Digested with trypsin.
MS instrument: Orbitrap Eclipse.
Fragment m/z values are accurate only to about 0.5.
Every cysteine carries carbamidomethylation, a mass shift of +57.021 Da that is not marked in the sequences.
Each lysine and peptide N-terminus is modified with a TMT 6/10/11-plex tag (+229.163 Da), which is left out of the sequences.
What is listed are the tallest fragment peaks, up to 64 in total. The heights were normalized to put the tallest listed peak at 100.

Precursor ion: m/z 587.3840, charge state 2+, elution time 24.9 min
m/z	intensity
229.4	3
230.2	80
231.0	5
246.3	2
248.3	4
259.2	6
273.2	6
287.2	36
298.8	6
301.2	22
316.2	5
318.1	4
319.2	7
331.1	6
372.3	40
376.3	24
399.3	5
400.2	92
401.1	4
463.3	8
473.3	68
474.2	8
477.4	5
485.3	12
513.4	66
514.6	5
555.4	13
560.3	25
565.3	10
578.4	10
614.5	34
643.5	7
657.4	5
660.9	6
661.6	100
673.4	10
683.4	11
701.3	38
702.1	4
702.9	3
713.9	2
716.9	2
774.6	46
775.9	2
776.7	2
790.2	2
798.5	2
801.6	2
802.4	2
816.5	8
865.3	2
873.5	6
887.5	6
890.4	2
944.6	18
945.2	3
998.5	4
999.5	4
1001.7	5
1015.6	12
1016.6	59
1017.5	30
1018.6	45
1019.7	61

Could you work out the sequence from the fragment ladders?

A precursor at m/z 587.3840 with charge 2+ means a neutral mass of 1172.753 Da.

y series, C-terminal end first, starting from the mass of water plus a proton (19.018):
y1 376.3: +357.3 = K(+229.16)
y2 473.3: +97.0 = P
y3 560.3: +87.0 = S
y5 774.6: +214.3 = a gap that fits D + V, or L/I + T (order open)
y6 887.5: +112.9 = L/I
Subtract the last y ion from the whole peptide (MH+): 286.3 = G with the terminal +229.16

b ladder as read from the N-terminus, with a proton (1.007) as the base:
b1 287.2: +286.2 = G with the terminal +229.16
b2 400.2: +113.0 = L/I
b3 513.4: +113.2 = L/I
b4 614.5: +101.1 = T
b5 701.3: +86.8 = S
b6 798.5: +97.2 = P
From: last b ion; to: whole peptide (MH+ - H2O); difference: 357.3 = K(+229.16)

The matched peptide is GIITSPK, calculated mass 1172.753 Da. The steps do not tell L from I, so the letters chosen there are not shown by the ladders.

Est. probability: 99%
Assignments: 400.2: b2; 473.3: y2; 513.4: b3; 774.6: y5; 372.3: a2; 701.3: b5; 287.2: b1; 614.5: b4; 560.3: y3; 376.3: y1; 485.3: a3; 683.4: b5-H2O; 578.4: parent-H2O++; 474.2: y2 13C; 643.5: y4-H2O; 887.5: y6; 259.2: a1; 514.6: b3 13C; 401.1: b2 13C; 798.5: b6